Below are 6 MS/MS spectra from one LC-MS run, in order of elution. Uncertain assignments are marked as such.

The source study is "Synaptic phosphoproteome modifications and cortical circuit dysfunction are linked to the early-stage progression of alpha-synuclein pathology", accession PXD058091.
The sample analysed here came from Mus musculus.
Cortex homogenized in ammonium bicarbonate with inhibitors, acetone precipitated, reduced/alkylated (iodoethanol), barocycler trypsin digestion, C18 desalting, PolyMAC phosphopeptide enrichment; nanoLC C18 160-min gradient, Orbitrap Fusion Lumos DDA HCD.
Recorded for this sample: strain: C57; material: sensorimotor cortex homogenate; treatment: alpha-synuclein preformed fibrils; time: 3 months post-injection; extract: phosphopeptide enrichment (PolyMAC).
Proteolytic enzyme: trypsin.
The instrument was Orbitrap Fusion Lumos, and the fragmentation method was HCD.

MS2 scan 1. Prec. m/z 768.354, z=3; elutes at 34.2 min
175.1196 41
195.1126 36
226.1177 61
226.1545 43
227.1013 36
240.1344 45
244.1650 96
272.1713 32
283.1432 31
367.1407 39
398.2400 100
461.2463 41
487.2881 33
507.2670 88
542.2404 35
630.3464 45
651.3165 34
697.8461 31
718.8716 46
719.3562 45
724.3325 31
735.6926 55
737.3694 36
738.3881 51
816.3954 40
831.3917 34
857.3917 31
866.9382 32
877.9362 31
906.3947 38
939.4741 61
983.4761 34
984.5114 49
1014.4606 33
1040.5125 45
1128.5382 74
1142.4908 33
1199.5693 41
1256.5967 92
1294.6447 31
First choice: PPS(ph)GSKDQAVGAGGEFGGHDKPK (low); else PPSGS(ph)KDQAVGAGGEFGGHDKPK (very low)
Positional isomers that this scan does not fully resolve.
Explained peaks, taking the likeliest candidate: 244.1650 [y2] | 1256.5967 [y13] | 1128.5382 [y11] | 735.6926 [parent-H3PO4^3+] | 738.3881 [y7] | 226.1545 [y2-H2O] | 1199.5693 [y12] | 195.1126 [b2] | 651.3165 [b7-H3PO4] | 487.2881 [y4]

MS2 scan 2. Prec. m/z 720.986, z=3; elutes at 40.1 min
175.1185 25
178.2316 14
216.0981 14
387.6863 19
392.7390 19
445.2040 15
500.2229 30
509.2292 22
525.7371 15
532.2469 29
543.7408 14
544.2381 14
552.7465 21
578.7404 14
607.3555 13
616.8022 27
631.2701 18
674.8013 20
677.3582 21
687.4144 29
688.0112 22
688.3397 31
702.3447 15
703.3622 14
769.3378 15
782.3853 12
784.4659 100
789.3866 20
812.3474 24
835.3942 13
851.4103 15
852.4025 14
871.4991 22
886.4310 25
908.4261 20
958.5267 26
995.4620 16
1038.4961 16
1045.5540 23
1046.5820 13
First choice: LGDPDGAGEPPST(ph)PSGLGAGGDR as its M+1 isotope (low); else LGDPDGAGEPPS(ph)TPSGLGAGGDR as its M+1 isotope (very low)
Positional isomers that this scan does not fully resolve.
Explained peaks, taking the likeliest candidate: 532.2469 [y6] | 175.1185 [y1] | 886.4310 [y10] | 812.3474 [b9] | 789.3866 [y9] | 674.8013 [y14^2+] | 702.3447 [y8]

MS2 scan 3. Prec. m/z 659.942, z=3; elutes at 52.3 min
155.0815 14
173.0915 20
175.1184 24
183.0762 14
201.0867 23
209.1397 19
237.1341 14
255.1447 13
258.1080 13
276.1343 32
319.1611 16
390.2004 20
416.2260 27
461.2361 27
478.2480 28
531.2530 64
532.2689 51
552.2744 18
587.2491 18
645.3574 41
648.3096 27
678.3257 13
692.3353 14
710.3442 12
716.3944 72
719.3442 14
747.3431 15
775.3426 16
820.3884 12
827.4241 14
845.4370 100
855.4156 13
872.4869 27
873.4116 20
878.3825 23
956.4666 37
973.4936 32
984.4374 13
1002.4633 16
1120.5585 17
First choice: EALHTTGYEMS(ph)FN(deam)GSPR (high)
Mods: phosphorylation on S11 and deamidation on N13
Theoretical neutral mass: 1976.7976 Da
Residues the ladder does not order: E1-A2, L3-T5, T6-G7, M10-S11, G14-P16
Explained peaks: 531.2530 [y5] | 416.2260 [y4] | 175.1184 [y1] | 201.0867 [b2] | 878.3825 [y8-H3PO4] | 173.0915 [a2] | 873.4116 [b8] | 552.2744 [b5] | 1002.4633 [b9] | 747.3431 [y7-H3PO4] | 692.3353 [b7-H2O] | 183.0762 [b2-H2O] | 984.4374 [b9-H2O] | 678.3257 [y6] | 855.4156 [b8-H2O] | 255.1447 [y2-NH3] | 710.3442 [b7]

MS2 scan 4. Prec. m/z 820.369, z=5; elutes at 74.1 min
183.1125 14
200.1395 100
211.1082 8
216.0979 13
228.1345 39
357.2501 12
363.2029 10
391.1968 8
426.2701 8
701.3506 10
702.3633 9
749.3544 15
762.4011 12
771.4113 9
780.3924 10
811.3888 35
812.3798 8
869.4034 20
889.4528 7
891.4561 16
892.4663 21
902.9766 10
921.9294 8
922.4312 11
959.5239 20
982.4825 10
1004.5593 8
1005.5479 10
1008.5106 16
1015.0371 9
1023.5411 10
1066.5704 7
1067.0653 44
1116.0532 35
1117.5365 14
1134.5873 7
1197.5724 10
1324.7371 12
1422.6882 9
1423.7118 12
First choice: S(ph)ASQDRLEDVTTHHPWPC(cam)STSQDALSQLGQEGWHR as its M+1 isotope (low); else SAS(ph)QDRLEDVTTHHPWPC(cam)STSQDALSQLGQEGWHR as its M+1 isotope (very low)
Positional isomers that this scan does not fully resolve.
Explained peaks, taking the likeliest candidate: 869.4034 [y7] | 922.4312 [b16-H3PO4^2+ isotope] | 1197.5724 [y10] | 982.4825 [y8] | 1422.6882 [b13-H3PO4] | 921.9294 [b16-H3PO4^2+] | 812.3798 [y6]

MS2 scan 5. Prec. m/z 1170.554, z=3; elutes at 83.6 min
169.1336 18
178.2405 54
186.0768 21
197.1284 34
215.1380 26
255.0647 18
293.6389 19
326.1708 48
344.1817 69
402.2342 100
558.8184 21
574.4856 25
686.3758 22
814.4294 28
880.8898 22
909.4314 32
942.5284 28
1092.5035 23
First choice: ITEIVNQLNALSS(ph)LDEDQDDC(cam)IKQANVPSAK as its M+1 isotope (very low); else ITEIVNQLNALS(ph)SLDEDQDDC(cam)IKQANVPSAK as its M+1 isotope (very low); else ITEIVN(deam)QLNALS(ph)SLDEDQDDC(cam)IKQANVPSAK (very low); else ITEIVNQLN(deam)ALS(ph)SLDEDQDDC(cam)IKQANVPSAK (very low)
Explained peaks, taking the likeliest candidate: 402.2342 [y4] | 344.1817 [b3] | 326.1708 [b3-H2O] | 197.1284 [b2-H2O] | 909.4314 [y16^2+] | 942.5284 [y9] | 814.4294 [y8] | 215.1380 [b2] | 686.3758 [y7]

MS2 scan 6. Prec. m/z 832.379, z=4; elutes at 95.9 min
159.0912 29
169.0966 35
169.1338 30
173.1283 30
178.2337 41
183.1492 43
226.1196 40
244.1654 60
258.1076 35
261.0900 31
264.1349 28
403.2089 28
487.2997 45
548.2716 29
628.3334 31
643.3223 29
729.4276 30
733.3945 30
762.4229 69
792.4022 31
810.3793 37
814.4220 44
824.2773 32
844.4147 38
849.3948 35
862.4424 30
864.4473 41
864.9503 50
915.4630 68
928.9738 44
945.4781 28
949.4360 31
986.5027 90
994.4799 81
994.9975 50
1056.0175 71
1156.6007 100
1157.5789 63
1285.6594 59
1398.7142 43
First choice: ASQEPFS(ph)PAEDVMETDLLEGLAANQDRPSK as its M+1 isotope (low); else AS(ph)QEPFSPAEDVMETDLLEGLAANQDRPSK as its M+1 isotope (very low)
Positional isomers that this scan does not fully resolve.
Explained peaks, taking the likeliest candidate: 1156.6007 [y11] | 986.5027 [y9] | 994.4799 [y18^2+] | 915.4630 [y8] | 1285.6594 [y12] | 864.9503 [y16^2+ isotope] | 487.2997 [y4] | 928.9738 [y17^2+] | 1398.7142 [y13] | 864.4473 [y16^2+] | 844.4147 [y7] | 643.3223 [y12^2+]